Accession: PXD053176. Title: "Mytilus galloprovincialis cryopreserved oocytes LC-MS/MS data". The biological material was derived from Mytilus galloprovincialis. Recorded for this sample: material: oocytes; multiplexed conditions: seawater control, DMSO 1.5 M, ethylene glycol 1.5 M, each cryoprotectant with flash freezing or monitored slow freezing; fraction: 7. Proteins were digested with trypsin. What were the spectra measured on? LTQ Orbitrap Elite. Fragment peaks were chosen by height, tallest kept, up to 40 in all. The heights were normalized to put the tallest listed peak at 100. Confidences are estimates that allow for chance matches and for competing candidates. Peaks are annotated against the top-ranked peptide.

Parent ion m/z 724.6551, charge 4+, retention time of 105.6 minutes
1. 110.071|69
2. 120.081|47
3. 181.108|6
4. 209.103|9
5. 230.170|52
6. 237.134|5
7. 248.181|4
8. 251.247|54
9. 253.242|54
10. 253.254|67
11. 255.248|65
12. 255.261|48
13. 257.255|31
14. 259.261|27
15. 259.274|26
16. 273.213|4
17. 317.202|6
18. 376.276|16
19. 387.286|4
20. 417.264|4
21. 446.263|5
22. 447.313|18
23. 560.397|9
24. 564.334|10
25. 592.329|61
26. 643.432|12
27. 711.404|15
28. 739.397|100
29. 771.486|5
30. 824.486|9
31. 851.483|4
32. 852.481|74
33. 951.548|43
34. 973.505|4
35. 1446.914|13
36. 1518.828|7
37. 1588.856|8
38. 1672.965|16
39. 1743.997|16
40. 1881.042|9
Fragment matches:
* 739.397 = b4
* 852.481 = b5
* 110.071 = immonium H
* 592.329 = b3
* 230.170 = intact tag
* 120.081 = immonium F
* 951.548 = b6
* 447.313 = y2
* 376.276 = y1
* 1743.997 = y12-64
* 1672.965 = y11-64
* 711.404 = a4
* 643.432 = y4-64
* 564.334 = a3
* 824.486 = a5
* 560.397 = y3
* 209.103 = internal-HA
* 181.108 = internal-HA-28
* 317.202 = b1
* 237.134 = internal-VH
* 417.264 = a2
Best hit: (tmt)-SQFFIVHAGTEK(tmt)EQQM(ox)IAK(tmt), high, 90%
Error: -0.7 ppm
Bonds covered: 8 of 18
Taxon: Mytilus galloprovincialis